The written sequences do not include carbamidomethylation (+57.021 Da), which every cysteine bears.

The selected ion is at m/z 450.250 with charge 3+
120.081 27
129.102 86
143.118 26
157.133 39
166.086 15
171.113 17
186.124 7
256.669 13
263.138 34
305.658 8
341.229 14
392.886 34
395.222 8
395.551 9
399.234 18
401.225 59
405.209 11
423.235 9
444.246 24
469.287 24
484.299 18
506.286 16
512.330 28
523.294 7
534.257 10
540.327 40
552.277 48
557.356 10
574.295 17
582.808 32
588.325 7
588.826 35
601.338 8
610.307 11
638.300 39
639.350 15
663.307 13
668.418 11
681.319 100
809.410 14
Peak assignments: immonium F at 120.081; a2 at 157.133; y1 at 166.086; b3 at 341.229; b7^2 at 399.234; y6^2 at 405.209; y3 at 423.235; precursor-H2O^3 at 444.246; b4 at 469.287; RQAK internal at 484.299; a5 at 512.330; b5-NH3 at 523.294; b5 at 540.327; y4 at 552.277; y9-NH3^2 at 574.295; y9^2 at 582.808; y10^2 at 639.350; y5-H2O at 663.307; b6 at 668.418; y5 at 681.319; y6 at 809.410
Candidates, best first:
- AIRQAKEERTF: 99%
Modifications: none | Formula: C58H97N19O18 | Calculated mass: 1347.7259 Da | Share of listed intensity explained: 55% | Protein match: Myosin-9 (MYH9, P35579) | Residues the ladder does not order: R9-T10

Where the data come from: Species of origin: Homo sapiens. The experiment used HCD for fragmentation.